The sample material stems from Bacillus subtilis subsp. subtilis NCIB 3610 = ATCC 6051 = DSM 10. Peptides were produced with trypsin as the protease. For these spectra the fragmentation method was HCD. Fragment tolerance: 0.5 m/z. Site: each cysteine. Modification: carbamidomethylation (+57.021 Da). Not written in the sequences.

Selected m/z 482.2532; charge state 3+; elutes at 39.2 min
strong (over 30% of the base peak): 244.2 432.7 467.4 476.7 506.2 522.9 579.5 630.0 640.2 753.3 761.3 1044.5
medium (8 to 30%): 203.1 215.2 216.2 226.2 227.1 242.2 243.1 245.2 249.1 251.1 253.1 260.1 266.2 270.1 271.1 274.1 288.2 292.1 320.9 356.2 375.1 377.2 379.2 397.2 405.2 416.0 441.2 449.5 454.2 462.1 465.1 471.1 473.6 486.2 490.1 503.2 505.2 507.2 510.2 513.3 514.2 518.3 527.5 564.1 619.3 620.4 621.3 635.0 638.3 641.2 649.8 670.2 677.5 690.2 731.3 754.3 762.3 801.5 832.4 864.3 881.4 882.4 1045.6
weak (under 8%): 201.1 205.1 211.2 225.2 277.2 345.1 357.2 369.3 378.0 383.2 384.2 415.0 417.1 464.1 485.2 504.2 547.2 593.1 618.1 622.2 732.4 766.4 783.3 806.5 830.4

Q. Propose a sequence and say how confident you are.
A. WTIYQLHQMPK (high, 99%)

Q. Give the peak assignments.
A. 244.2 -> y2, 260.1 -> a2, 270.1 -> b2-H2O, 320.9 -> y5²⁺, 375.1 -> y3, 377.2 -> y6²⁺, 383.2 -> b3-H2O, 441.2 -> y7²⁺, 485.2 -> y4-H2O, 486.2 -> y4-NH3, 503.2 -> y4, 504.2 -> y4 isotope, 522.9 -> y8²⁺, 564.1 -> b4, 579.5 -> y9²⁺, 630.0 -> y10²⁺, 640.2 -> y5, 641.2 -> y5 isotope, 649.8 -> b10²⁺, 753.3 -> y6, 754.3 -> y6 isotope, 881.4 -> y7, 882.4 -> y7 isotope, 1044.5 -> y8, 1045.6 -> y8 isotope

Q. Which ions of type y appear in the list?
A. y2, y3, y4, y5, y6, y7, y8, y9 and y10.